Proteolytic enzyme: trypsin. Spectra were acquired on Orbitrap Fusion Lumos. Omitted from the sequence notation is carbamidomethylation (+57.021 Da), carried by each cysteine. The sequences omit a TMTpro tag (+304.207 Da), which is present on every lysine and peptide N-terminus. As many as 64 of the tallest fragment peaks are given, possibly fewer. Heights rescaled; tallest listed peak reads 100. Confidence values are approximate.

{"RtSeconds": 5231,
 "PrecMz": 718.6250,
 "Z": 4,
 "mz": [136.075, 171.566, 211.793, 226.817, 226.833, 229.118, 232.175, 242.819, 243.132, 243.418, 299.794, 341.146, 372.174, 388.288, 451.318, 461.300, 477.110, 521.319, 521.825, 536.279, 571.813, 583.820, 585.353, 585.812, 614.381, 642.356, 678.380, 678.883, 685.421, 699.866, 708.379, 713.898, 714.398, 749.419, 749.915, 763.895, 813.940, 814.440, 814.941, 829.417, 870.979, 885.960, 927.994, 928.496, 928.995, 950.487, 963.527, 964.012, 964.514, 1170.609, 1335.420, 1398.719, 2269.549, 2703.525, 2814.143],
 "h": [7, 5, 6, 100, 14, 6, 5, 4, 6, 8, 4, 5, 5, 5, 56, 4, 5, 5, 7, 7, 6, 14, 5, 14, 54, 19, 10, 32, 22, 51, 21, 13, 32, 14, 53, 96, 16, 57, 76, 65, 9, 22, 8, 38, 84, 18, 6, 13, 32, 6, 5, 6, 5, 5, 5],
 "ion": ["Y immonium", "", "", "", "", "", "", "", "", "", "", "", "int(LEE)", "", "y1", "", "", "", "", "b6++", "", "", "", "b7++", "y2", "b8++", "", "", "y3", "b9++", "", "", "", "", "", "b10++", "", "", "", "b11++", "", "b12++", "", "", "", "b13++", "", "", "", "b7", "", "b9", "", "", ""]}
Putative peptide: FDRYNAVIDQMLEEGTAYK (prob. 0.99)
Modifications: only the fixed ones | Formula: C116[13C]14H201N27[15N]4O39S | Mass error: -2.1 ppm | Intensity explained: 38% | Order not shown by the fragments: F1-A6, E14-T16